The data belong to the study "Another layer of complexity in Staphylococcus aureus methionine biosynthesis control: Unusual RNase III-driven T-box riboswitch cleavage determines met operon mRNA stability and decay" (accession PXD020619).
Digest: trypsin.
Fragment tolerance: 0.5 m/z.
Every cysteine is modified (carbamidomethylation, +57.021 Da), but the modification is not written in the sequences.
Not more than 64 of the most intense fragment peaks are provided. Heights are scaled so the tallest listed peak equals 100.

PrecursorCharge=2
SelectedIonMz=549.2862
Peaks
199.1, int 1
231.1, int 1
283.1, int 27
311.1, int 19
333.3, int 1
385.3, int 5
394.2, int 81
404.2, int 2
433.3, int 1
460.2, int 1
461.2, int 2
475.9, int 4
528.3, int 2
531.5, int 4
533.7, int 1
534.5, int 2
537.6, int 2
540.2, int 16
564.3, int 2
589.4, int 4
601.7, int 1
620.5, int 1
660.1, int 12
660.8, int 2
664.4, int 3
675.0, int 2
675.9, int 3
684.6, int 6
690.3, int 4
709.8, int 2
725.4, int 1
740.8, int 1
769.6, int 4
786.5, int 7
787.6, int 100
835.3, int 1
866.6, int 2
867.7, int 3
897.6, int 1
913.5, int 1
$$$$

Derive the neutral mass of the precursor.
1096.558 Da, i.e. (m/z − 1.00728) × 2.

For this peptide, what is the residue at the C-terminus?
Arginine (R)

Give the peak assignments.
y4 589.4
y5 690.3
y6 787.6
y6²⁺ 394.2
y7²⁺ 475.9
b2 311.1
y6-H2O 769.6
y6-H2O²⁺ 385.3
a2 283.1
precursor-H2O²⁺ 540.2

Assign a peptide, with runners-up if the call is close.
FYPTQYIR(+10), probability 0.98